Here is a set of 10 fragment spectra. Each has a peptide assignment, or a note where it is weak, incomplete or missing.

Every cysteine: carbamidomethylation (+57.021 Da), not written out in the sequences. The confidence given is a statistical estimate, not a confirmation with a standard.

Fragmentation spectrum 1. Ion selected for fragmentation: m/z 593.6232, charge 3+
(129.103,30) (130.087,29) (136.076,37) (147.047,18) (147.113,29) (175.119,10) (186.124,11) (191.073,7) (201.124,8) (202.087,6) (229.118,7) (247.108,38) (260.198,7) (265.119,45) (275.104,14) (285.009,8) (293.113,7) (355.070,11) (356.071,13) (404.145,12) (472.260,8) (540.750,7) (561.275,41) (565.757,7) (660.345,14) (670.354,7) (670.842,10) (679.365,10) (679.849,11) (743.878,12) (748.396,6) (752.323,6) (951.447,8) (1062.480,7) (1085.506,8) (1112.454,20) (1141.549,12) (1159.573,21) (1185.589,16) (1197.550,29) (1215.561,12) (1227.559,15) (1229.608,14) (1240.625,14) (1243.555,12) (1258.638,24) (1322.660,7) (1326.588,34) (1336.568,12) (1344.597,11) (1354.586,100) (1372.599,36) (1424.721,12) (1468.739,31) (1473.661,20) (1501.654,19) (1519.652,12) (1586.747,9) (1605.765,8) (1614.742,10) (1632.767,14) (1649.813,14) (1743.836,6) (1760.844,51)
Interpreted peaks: 147.11 (y1) | 260.20 (y2) | 1159.57 (y10) | 1258.64 (y11) | 743.88 (y13^2) | 1649.81 (y14) | 293.11 (b2) | 1372.60 (b12) | 1519.65 (b13) | 129.10 (y1-18) | 130.09 (y1-17) | 1141.55 (y10-18) | 1240.63 (y11-18) | 670.35 (y12-18^2) | 670.84 (y12-17^2) | 1468.74 (y13-18) | 275.10 (b2-18) | 404.15 (b3-18) | 1354.59 (b12-18) | 1501.65 (b13-18) | 1614.74 (b14-18) | 265.12 (a2) | 1344.60 (a12) | 201.12 (int LS) | 229.12 (int EV) | 136.08 (immonium Y)
Call: EYEVVGLSTNIEFLK with a calcium ion in place of two protons (+37.947 Da) (unlocalised) - 90%
From protein: Uncharacterized protein (SMACR_01282, A0A8S8ZXI4)
Residues: 465-479

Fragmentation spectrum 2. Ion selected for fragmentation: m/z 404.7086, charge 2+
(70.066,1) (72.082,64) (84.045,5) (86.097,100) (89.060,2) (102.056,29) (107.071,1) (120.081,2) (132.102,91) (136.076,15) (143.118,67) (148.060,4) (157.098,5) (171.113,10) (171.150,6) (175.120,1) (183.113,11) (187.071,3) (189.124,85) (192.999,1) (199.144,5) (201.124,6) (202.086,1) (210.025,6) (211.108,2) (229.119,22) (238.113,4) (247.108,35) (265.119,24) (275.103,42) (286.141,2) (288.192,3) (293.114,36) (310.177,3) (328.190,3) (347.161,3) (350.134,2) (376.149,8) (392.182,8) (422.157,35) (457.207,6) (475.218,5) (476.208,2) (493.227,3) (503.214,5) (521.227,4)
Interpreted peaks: 132.10 (y1) | 189.12 (y2) | 288.19 (y3) | 293.11 (b2) | 422.16 (b3) | 521.23 (b4) | 171.11 (y2-18) | 275.10 (b2-18) | 503.21 (b4-18) | 102.06 (a1) | 265.12 (a2) | 493.23 (a4) | 157.10 (int VG) | 171.15 (int VV-28) | 199.14 (int VV) | 201.12 (int EV-28) | 211.11 (int EV-18) | 229.12 (int EV) | 310.18 (int EVV-18) | 328.19 (int EVV) | 392.18 (int YEV) | 72.08 (immonium V) | 84.05 (immonium E-18) | 86.10 (immonium L/I) | 136.08 (immonium Y)
Call: EYEVVGL - 95%
Chemical formula: C37H57N7O13
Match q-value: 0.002
From protein: Uncharacterized protein (SMACR_01282, A0A8S8ZXI4)
Residues: 465-471

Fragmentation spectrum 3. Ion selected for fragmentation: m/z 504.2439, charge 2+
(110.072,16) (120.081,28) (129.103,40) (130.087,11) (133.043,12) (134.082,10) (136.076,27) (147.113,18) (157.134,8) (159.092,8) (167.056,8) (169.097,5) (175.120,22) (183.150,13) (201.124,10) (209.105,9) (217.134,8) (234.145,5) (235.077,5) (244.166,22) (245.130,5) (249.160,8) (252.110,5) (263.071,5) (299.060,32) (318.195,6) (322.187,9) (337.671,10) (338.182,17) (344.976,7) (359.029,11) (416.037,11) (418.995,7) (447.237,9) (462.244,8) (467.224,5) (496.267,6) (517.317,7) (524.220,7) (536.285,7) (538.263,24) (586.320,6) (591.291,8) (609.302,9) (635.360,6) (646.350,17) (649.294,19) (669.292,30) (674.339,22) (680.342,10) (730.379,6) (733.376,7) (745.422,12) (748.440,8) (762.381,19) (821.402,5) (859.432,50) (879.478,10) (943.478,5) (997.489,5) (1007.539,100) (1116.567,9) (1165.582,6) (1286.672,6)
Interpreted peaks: 175.12 (y1) | 338.18 (b3) | 538.26 (b5) | 669.29 (b6) | 110.07 (immonium H) | 136.08 (immonium Y)
Call: HSLAEMYR as its M+1 isotope - 40%

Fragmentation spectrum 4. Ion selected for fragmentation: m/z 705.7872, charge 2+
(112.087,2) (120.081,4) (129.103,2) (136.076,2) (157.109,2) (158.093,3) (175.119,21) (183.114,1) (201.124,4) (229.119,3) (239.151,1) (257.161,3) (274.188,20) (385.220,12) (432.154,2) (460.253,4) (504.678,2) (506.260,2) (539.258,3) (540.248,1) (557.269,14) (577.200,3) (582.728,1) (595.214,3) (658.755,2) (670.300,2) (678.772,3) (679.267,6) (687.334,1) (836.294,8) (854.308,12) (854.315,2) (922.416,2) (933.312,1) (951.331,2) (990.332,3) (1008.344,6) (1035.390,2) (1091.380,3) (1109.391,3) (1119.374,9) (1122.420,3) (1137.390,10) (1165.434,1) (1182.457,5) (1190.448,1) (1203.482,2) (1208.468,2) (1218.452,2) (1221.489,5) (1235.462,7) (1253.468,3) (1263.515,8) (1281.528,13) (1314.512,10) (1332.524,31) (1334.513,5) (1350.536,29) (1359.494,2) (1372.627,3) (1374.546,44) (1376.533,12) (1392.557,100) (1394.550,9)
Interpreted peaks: 175.12 (y1) | 274.19 (y2) | 460.25 (y4) | 1035.39 (y8) | 1182.46 (y9) | 1281.53 (y10) | 229.12 (b2) | 951.33 (b7) | 1008.34 (b8) | 1137.39 (b9) | 157.11 (y1-18) | 158.09 (y1-17) | 257.16 (y2-17) | 385.22 (y3-18) | 557.27 (y5-17) | 854.32 (y7-18) | 1165.43 (y9-17) | 582.73 (y9-18^2) | 1263.52 (y10-18) | 933.31 (b7-18) | 990.33 (b8-18) | 1119.37 (b9-18) | 1218.45 (b10-18) | 201.12 (a2) | 1109.39 (a9) | 432.15 (int MNGE) | 577.20 (int VFYE[Cation:Ca]) | 112.09 (immonium R-17) | 120.08 (immonium F) | 136.08 (immonium Y)
Call: EVFYEMNGEVR and a calcium ion in place of two protons (+37.947 Da), position not fixed by the fragments - 90%
From protein: Pyruvate carboxylase (SMACR_05967, A0A8S8ZUM7)
Residues: 1045-1055

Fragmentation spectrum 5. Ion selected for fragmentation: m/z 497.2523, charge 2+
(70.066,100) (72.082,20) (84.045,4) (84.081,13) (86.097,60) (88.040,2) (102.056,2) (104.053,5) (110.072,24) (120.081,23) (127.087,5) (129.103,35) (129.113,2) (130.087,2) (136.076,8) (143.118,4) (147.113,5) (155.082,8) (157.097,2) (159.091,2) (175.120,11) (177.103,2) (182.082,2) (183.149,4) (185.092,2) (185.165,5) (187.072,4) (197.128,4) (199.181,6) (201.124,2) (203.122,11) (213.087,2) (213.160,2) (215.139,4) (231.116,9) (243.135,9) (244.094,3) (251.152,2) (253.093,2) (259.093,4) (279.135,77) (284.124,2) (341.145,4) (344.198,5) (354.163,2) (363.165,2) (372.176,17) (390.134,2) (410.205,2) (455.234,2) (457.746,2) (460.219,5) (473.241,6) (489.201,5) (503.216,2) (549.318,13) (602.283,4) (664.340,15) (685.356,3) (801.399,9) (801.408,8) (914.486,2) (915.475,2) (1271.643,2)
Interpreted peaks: 182.08 (y1) | 279.14 (y2) | 231.12 (b2) | 344.20 (b3) | 473.24 (b4) | 602.28 (b5) | 455.23 (b4-18) | 203.12 (a2) | 185.17 (int VI-28) | 213.16 (int VI) | 215.14 (int IE-28) | 243.14 (int IE) | 259.09 (int EE) | 354.16 (int IEE-18) | 372.18 (int IEE) | 70.07 (immonium P) | 72.08 (immonium V) | 84.05 (immonium E-18) | 86.10 (immonium L/I) | 102.06 (immonium E) | 104.05 (immonium M) | 136.08 (immonium Y)
Call: MVIEEIPY - 98%
Chemical formula: C46H72N8O14S
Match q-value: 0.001

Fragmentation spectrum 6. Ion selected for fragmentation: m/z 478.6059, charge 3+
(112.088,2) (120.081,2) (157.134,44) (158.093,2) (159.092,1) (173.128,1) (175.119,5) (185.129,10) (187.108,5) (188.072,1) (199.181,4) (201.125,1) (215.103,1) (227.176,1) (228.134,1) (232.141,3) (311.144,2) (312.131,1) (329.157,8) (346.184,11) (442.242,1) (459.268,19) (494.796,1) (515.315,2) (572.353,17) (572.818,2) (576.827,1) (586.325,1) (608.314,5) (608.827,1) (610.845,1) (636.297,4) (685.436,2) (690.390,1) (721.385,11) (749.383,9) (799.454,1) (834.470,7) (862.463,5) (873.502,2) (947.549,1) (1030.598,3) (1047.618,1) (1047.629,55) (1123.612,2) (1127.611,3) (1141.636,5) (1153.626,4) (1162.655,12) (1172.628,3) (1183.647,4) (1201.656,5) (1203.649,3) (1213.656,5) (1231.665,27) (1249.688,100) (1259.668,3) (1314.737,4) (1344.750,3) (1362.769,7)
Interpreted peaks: 175.12 (y1) | 232.14 (y2) | 346.18 (y3) | 459.27 (y4) | 572.35 (y5) | 685.44 (y6) | 1162.66 (y11) | 1249.69 (y12) | 1362.77 (y13) | 185.13 (b2) | 636.30 (b7) | 749.38 (b8) | 862.46 (b9) | 158.09 (y1-17) | 329.16 (y3-17) | 442.24 (y4-17) | 1344.75 (y13-18) | 157.13 (a2) | 721.39 (a8) | 834.47 (a9) | 173.13 (int LS-28) | 199.18 (int LL-28) | 201.13 (int LS) | 227.18 (int LL) | 228.13 (int LN) | 112.09 (immonium R-17)
Call: ALSDGGLLILLNGR, carrying a sodium ion in place of a proton (+21.982 Da) at an undetermined site - 90%
From protein: Biotin carboxylase (SMACR_09567, A0A8S8ZG96)
Residues: 649-662

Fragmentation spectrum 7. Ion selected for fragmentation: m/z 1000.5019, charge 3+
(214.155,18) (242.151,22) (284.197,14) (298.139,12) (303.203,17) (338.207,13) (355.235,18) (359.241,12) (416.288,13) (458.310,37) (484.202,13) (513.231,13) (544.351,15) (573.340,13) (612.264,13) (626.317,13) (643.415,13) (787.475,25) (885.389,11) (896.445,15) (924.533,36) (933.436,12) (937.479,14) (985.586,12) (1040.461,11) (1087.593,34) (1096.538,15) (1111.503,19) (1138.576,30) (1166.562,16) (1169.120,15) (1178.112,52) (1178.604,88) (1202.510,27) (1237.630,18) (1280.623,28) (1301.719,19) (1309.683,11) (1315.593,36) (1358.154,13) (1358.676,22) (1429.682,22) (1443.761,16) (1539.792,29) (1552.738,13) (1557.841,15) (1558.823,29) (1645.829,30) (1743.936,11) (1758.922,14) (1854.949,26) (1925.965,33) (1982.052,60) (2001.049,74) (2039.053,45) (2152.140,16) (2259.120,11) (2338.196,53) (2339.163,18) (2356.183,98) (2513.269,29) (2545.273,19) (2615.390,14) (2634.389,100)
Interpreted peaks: 359.24 (y3) | 458.31 (y4) | 573.34 (y5) | 787.48 (y7) | 924.53 (y8) | 1087.59 (y9) | 1301.72 (y11) | 1557.84 (y13) | 1743.94 (y15) | 2001.05 (y17) | 2259.12 (y19) | 2356.18 (y20) | 1178.60 (y20^2) | 1358.68 (y24^2) | 284.20 (b3) | 1854.95 (y16-17) | 2338.20 (y20-18) | 2339.16 (y20-17) | 626.32 (b7-18) | 1552.74 (b15-18)
Call: GILSDGTPEEQ[Deamidated]QSVQQTLYHTIDVALR - 45%; alternatively GILSDGTPEEQQ[Deamidated]SVQQTLYHTIDVALR - 40%
Localization is not certain.
From protein: Valine--tRNA ligase, mitochondrial (SMACR_05409, A0A8S8ZMW2)
Residues: 854-880

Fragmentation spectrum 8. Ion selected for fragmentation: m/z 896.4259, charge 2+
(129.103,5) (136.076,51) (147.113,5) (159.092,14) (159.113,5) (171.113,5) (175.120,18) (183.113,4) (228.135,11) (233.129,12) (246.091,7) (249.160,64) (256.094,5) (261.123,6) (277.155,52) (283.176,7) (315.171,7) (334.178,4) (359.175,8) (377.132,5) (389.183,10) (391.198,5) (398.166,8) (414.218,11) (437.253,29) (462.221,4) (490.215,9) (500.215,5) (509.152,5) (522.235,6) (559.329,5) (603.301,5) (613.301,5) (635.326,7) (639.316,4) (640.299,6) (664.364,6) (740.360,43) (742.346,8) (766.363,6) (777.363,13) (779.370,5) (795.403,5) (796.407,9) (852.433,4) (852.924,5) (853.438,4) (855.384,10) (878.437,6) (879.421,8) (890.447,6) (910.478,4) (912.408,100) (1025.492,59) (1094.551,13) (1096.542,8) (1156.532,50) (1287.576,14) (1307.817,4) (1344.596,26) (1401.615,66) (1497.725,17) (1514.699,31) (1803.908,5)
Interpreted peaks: 175.12 (y1) | 437.25 (y3) | 639.32 (y5) | 740.36 (y6) | 855.38 (y7) | 912.41 (y8) | 1025.49 (y9) | 1156.53 (y10) | 1287.58 (y11) | 1344.60 (y12) | 1401.62 (y13) | 1514.70 (y14) | 277.16 (b2) | 635.33 (b6) | 766.36 (b7) | 249.16 (a2) | 171.11 (int LG) | 228.14 (int LGG) | 246.09 (int GGM) | 359.18 (int LGGM) | 377.13 (int GGMM) | 136.08 (immonium Y)
Call: YLLGGMMIGDTSDYVR as its M+1 isotope - 99%
Chemical formula: C78H123N19O25S2
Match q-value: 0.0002
From protein: Nitrite reductase [NAD(P)H] (SMACR_03842, A0A8S9A529)
Residues: 238-253

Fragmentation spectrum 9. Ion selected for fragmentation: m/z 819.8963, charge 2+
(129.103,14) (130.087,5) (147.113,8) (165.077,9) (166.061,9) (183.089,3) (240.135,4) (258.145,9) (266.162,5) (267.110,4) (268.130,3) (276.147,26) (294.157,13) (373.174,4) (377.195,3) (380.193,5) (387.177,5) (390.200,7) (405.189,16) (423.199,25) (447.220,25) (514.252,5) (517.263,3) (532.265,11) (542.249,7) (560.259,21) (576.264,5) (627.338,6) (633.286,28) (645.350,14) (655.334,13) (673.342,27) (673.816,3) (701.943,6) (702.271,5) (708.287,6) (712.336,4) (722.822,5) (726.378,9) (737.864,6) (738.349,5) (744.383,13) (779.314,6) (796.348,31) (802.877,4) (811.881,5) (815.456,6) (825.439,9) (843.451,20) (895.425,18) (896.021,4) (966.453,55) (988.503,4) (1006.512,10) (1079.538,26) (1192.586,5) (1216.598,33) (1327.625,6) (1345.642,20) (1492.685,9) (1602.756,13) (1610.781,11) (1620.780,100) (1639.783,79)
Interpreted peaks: 147.11 (y1) | 390.20 (y3) | 447.22 (y4) | 576.26 (y5) | 633.29 (y6) | 796.35 (y7) | 895.43 (y8) | 966.45 (y9) | 1079.54 (y10) | 1216.60 (y11) | 1345.64 (y12) | 166.06 (b1) | 294.16 (b2) | 423.20 (b3) | 560.26 (b4) | 673.34 (b5) | 744.38 (b6) | 843.45 (b7) | 1006.51 (b8) | 532.27 (b9^2) | 1192.59 (b10) | 1492.69 (b13) | 129.10 (y1-18) | 130.09 (y1-17) | 258.15 (y2-18) | 373.17 (y3-17) | 779.31 (y7-17) | 1327.63 (y12-18) | 276.15 (b2-18) | 405.19 (b3-18) | 542.25 (b4-18) | 655.33 (b5-18) | 825.44 (b7-18) | 988.50 (b8-18) | 673.82 (b12-17^2) | 266.16 (a2) | 645.35 (a5) | 815.46 (a7) | 267.11 (int EH) | 380.19 (int EHI)
Call: [Formyl]-HKEHIAVYGEGNEK - 75%

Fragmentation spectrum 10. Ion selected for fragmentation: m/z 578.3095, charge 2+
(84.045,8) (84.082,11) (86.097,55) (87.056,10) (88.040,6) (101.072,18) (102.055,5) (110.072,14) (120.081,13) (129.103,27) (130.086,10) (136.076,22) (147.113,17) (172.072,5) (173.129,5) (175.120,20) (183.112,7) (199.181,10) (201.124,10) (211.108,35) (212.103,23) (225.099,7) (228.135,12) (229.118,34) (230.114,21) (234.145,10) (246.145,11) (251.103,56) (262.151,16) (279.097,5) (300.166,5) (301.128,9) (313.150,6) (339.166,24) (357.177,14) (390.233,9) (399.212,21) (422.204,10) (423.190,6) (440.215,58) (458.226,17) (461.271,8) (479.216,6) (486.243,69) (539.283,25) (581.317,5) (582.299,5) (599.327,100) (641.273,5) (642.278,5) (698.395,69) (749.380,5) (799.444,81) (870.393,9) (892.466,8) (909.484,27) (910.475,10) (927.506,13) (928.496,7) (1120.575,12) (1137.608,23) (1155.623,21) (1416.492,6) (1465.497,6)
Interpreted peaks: 175.12 (y1) | 262.15 (y2) | 399.21 (y3) | 486.24 (y4) | 599.33 (y5) | 300.17 (y5^2) | 698.40 (y6) | 799.44 (y7) | 927.51 (y8) | 229.12 (b2) | 357.18 (b3) | 458.23 (b4) | 581.32 (y5-18) | 582.30 (y5-17) | 909.48 (y8-18) | 910.48 (y8-17) | 211.11 (b2-18) | 339.17 (b3-18) | 440.22 (b4-18) | 539.28 (b5-18) | 201.12 (a2) | 212.10 (int TQ-18) | 225.10 (int SH) | 230.11 (int TQ) | 84.05 (immonium Q-17) | 86.10 (immonium L/I) | 101.07 (immonium Q) | 110.07 (immonium H)
Call: [Formyl]-VTQTVLSHSR - 90%
Chemical formula: C48H82N16O17
From protein: Biotin carboxylase (SMACR_09567, A0A8S8ZG96)
Residues: 959-968

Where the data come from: The analysed material came from Sordaria macrospora. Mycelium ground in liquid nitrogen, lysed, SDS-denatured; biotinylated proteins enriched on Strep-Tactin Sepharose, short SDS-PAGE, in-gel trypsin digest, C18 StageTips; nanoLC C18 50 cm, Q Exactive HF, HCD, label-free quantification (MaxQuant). The protease here was trypsin. The experiment used Q Exactive HF as its mass spectrometer. Fragment m/z values are singly charged equivalents where a charge could be assigned, and as recorded otherwise.